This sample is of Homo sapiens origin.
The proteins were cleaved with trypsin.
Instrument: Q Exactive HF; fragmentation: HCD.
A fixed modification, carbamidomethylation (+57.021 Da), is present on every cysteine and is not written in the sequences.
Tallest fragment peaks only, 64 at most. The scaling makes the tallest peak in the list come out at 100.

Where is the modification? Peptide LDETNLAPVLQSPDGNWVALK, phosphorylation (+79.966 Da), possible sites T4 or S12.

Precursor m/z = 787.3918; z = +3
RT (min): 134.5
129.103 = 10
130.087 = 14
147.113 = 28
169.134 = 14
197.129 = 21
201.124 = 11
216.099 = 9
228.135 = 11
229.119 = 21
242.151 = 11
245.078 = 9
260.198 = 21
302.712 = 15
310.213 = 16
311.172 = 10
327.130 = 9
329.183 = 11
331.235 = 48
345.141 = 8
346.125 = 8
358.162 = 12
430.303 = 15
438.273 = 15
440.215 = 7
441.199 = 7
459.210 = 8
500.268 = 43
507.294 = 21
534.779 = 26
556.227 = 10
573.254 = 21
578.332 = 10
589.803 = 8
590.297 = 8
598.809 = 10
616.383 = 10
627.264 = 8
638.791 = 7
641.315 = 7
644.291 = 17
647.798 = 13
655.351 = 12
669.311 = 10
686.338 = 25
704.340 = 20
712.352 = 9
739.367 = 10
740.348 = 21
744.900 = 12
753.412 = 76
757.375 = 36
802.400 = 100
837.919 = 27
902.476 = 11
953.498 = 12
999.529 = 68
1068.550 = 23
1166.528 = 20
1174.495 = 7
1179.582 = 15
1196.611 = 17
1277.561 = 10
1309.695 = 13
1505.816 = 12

The ion evidence from b7+ at 757.375, y14++ at 802.400 and y15++ at 837.919 matches a modified S12 and not a modification on T4. The modified site is S12, giving LDETNLAPVLQS(ph)PDGNWVALK.

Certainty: confident
Peak assignments: [(129.103, "y1-H2O+"), (130.087, "y1-NH3+"), (147.113, "y1+"), (169.134, "PV-CO internal"), (197.129, "PV internal"), (201.124, "a2+"), (216.099, "TN internal"), (228.135, "NL internal"), (229.119, "b2+"), (242.151, "LQ internal"), (245.078, "DE internal"), (260.198, "y2+"), (310.213, "PVL internal"), (311.172, "TNL-H2O internal"), (327.130, "ETN-H2O internal"), (329.183, "TNL internal"), (331.235, "y3+"), (345.141, "ETN internal"), (346.125, "DET internal"), (358.162, "b3+"), (430.303, "y4+"), (438.273, "PVLQ internal"), (441.199, "b4-H2O+"), (459.210, "b4+"), (500.268, "y9++"), (534.779, "y10-H3PO4++"), (556.227, "b5-NH3+"), (573.254, "b5+"), (598.809, "y11-H3PO4++"), (616.383, "y5+"), (638.791, "y11-H2O++"), (647.798, "y11++"), (655.351, "y12-H3PO4++"), (669.311, "b6-NH3+"), (686.338, "b6+"), (704.340, "y12++"), (739.367, "b7-H2O+"), (740.348, "b7-NH3+"), (753.412, "y14-H3PO4++"), (757.375, "b7+"), (802.400, "y14++"), (837.919, "y15++"), (902.476, "y8+"), (953.498, "b9+"), (999.529, "y9+"), (1068.550, "y10-H3PO4+"), (1166.528, "y10+"), (1196.611, "y11-H3PO4+"), (1277.561, "y11-NH3+"), (1309.695, "y12-H3PO4+"), (1505.816, "y14-H3PO4+")]